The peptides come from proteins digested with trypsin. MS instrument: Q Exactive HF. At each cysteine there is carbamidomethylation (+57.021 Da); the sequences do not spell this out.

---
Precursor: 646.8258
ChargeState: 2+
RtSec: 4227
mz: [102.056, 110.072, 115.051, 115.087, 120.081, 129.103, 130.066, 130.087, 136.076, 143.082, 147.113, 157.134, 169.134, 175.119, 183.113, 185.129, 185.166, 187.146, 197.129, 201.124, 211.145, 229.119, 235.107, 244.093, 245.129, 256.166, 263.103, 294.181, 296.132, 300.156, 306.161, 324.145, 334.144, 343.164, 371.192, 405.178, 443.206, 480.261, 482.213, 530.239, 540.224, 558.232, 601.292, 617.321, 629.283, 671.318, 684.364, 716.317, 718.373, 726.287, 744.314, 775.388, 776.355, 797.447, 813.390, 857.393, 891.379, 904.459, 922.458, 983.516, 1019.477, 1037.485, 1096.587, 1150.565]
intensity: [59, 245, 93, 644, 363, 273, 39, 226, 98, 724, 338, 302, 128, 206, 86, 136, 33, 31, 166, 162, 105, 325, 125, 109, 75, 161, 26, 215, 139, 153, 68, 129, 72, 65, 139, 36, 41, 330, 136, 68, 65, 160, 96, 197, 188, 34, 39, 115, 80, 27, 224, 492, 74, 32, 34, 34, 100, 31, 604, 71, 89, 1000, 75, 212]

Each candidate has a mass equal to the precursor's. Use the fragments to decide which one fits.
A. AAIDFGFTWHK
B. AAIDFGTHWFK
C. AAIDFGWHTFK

B, i.e. AAIDFGTHWFK. Series b and y, matched ions: 9 for A, 13 for B and 10 for C.

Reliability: 99%
Peak identities: 110.07 is imm(H) | 115.09 is a2 | 120.08 is imm(F) | 129.10 is y1-H2O | 130.09 is y1-NH3 | 143.08 is b2 | 147.11 is y1 | 157.13 is internal-AI-CO | 185.13 is internal-AI | 201.12 is internal-ID-CO | 229.12 is internal-ID | 235.11 is internal-DF-CO | 256.17 is b3 | 263.10 is internal-DF | 294.18 is y2 | 300.16 is internal-AID | 324.15 is internal-HW | 371.19 is b4 | 443.21 is internal-FGTH | 480.26 is y3 | 482.21 is internal-GTHW | 617.32 is y4 | 718.37 is y5 | 775.39 is y6 | 813.39 is b8 | 922.46 is y7 | 1019.48 is y8-H2O | 1037.49 is y8 | 1150.57 is y9